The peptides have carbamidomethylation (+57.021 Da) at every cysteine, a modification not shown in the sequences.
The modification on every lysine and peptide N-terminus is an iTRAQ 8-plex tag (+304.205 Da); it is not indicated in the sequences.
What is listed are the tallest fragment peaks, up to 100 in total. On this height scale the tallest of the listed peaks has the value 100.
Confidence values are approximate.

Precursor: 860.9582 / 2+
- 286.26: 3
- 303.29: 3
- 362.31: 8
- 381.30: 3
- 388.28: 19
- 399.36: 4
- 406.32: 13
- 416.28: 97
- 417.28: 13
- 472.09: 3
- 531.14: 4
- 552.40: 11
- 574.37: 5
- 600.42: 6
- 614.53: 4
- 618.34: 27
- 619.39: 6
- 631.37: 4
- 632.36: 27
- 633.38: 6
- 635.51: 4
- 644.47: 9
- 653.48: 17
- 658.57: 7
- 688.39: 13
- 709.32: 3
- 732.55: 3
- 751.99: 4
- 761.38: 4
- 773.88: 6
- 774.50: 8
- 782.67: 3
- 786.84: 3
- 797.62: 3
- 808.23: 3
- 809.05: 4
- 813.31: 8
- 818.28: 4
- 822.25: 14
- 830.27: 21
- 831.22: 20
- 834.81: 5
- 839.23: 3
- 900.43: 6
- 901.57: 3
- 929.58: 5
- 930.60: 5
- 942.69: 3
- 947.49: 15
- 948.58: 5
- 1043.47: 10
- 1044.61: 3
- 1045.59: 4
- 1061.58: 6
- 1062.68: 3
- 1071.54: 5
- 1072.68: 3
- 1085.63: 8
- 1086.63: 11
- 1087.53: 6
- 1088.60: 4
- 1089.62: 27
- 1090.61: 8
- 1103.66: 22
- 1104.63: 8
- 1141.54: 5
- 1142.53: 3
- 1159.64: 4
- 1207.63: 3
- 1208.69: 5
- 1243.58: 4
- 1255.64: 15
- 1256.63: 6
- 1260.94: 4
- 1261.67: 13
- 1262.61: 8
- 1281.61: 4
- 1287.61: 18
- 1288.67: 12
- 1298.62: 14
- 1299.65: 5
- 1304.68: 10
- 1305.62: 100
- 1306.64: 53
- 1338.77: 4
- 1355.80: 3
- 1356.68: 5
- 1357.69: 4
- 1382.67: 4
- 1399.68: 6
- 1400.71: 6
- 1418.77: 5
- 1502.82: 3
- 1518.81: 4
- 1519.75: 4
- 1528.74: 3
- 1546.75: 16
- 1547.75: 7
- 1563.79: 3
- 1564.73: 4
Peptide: TPDRVSETDIQR - 0.99
Modifications: only the fixed ones; Backbone bonds with an ion: 8 of 11; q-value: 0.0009; From protein: Neuroendocrine protein 7B2 (Scg5, P27682); Neutral mass: 1719.902 Da; Residues the ladder does not order: P2-D3, V5-S6, T8-D9
Assignments:
  1305.62 b9
  416.28 y3
  1306.64 b9 13C
  632.36 y5
  1089.62 b7
  618.34 b3
  1103.66 y9
  1287.61 b9-H2O
  653.48 b9++
  1546.75 b11
  947.49 y8
  1298.62 y11-NH3
  417.28 y3 13C
  406.32 b1
  552.40 y9++
  1086.63 y9-NH3
  1085.63 y9-H2O
  774.50 b4
  1090.61 b7 13C
  1104.63 y9 13C
  1547.75 b11 13C
  1061.58 a7
  1400.71 b10-H2O
  633.38 y5 13C
  600.42 b3-H2O
  1087.53 y9-NH3 13C
  619.39 b3 13C
  929.58 y8-H2O
  948.58 y8 13C
  1418.77 b10
  1071.54 b7-H2O
  1299.65 y11-NH3 13C
  1518.81 a11
  761.38 y6
  1528.74 b11-H2O
  303.29 y2
  286.26 y2-NH3

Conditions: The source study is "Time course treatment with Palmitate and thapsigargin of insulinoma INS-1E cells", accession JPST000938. The material is from Rattus rattus. The sample: material: INS-1E insulinoma cells; strain: INS-1E. The digestion used trypsin. Instrument: LTQ Orbitrap Velos, CID. Fragment m/z values are accurate only to about 0.5.